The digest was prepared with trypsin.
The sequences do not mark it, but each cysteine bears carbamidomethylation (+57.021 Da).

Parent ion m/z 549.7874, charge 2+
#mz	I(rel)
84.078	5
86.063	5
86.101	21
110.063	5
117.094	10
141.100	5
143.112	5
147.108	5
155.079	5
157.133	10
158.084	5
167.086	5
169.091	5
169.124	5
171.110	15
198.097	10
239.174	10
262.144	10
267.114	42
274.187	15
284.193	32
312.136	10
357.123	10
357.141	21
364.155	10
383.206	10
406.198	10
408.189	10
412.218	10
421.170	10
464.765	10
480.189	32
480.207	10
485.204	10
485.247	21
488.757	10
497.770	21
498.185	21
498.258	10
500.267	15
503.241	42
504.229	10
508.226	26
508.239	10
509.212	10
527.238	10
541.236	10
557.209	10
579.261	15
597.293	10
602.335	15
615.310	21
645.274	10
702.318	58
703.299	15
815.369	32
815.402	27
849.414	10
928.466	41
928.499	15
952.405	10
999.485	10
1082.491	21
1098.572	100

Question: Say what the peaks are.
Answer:
imm K-NH3: 84.078
a2+: 143.112
y1+: 147.108
b2+: 171.110
b3+: 284.193
y3+: 364.155
y8++: 408.189
y4+: 421.170
y10++: 500.267
y5+: 508.226
y6+: 645.274
y7+: 702.318
y8+: 815.369
y9+: 928.466
y10+: 999.485

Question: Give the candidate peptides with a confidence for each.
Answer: VALIGHSGCGK
Certainty: 99%